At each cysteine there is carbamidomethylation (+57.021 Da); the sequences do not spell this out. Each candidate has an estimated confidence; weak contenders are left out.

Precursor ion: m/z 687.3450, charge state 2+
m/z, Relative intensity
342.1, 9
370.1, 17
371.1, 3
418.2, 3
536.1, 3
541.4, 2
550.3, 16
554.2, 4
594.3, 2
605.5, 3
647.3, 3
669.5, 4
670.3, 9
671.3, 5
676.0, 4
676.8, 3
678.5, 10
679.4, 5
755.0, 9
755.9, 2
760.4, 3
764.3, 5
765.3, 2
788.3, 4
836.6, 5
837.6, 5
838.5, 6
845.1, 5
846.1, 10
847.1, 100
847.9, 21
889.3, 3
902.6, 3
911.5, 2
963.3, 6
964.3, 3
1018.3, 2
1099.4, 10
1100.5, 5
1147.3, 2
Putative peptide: LLETESFQMNR[+6.0201]
Reliability: 65%
Next best: none close
Measured neutral mass: 1372.675 Da
Peak assignments: 554.2 y4, 788.3 y6, 1018.3 y8, 678.5 precursor-H2O²⁺

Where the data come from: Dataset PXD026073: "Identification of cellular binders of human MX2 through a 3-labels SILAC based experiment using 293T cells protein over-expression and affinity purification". Derived from Homo sapiens. The study searches for cellular proteins that bind the interferon-induced antiviral protein MX2 in human 293T cells. Tagged MX2, MX1, the MX2 R11-13A mutant, GFP or GFP fused to the MX2 amino-terminal domain, or empty vector were over-expressed in cells labelled by 3-plex SILAC, affinity purified, pooled and compared by binding protein ratios. Sample details: strain: 293T; material: cell lysate; extract: streptavidin affinity purification. Proteolysis: trypsin. The measurements were made on LTQ Orbitrap Velos. Fragment m/z values are accurate only to about 0.5.